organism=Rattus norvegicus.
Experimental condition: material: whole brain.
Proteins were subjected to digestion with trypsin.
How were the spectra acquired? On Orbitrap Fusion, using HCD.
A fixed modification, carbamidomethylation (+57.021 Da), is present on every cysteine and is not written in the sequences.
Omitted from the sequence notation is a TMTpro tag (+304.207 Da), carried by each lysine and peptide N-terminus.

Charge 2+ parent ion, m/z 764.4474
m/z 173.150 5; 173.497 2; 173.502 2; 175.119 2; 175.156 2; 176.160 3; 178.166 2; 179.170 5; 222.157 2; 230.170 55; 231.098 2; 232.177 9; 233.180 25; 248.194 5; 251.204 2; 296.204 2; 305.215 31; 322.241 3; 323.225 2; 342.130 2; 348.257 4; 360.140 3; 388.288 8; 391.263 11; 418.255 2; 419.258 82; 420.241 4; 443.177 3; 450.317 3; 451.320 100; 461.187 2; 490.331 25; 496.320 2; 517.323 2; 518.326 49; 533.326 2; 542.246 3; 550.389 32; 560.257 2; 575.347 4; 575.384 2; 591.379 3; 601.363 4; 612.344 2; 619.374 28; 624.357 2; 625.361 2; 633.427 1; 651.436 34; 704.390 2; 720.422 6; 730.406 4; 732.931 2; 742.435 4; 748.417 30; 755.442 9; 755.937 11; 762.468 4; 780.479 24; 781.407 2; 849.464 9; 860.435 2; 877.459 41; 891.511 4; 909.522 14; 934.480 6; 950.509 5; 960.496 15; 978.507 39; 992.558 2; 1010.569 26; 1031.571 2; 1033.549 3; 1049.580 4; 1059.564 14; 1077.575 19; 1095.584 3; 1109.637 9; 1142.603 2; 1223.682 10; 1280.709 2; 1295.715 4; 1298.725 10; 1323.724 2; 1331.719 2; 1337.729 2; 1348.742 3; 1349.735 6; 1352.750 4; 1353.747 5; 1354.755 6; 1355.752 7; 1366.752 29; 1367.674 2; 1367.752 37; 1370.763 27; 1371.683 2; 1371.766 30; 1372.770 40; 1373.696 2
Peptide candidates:
- NVTEETVK - 99%
Monoisotopic mass: 1526.8801 Da
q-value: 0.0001
Protein match: Phosphatidylinositol-3,4,5-trisphosphate-dependent Rac exchange factor 2 (Prex2, A0ABK0L6V7)
Protein positions: 56-63
Species: Rattus norvegicus
Residues the ladder does not order: none
Fragment assignments: 451.320 = y1 | 419.258 = b1 | 518.326 = b2 | 877.459 = b5 | 978.507 = b6 | 651.436 = y3 | 550.389 = y2 | 305.215 = tag ion | 748.417 = b4 | 619.374 = b3 | 1010.569 = y6 | 490.331 = a2 | 780.479 = y4 | 1077.575 = b7 | 960.496 = b6-H2O | 1059.564 = b7-H2O | 909.522 = y5 | 755.937 = precursor-NH3^2 | 391.263 = a1 | 849.464 = a5 | 1109.637 = y7 | 755.442 = precursor-H2O^2 | 720.422 = a4 | 950.509 = a6 | 730.406 = b4-H2O | 762.468 = y4-H2O | 1049.580 = a7 | 891.511 = y5-H2O | 601.363 = b3-H2O | 360.140 = int TEE | 591.379 = a3 | 231.098 = int TE | 992.558 = y6-H2O | 461.187 = int TEET | 342.130 = int TEE-H2O | 860.435 = b5-NH3 | 633.427 = y3-H2O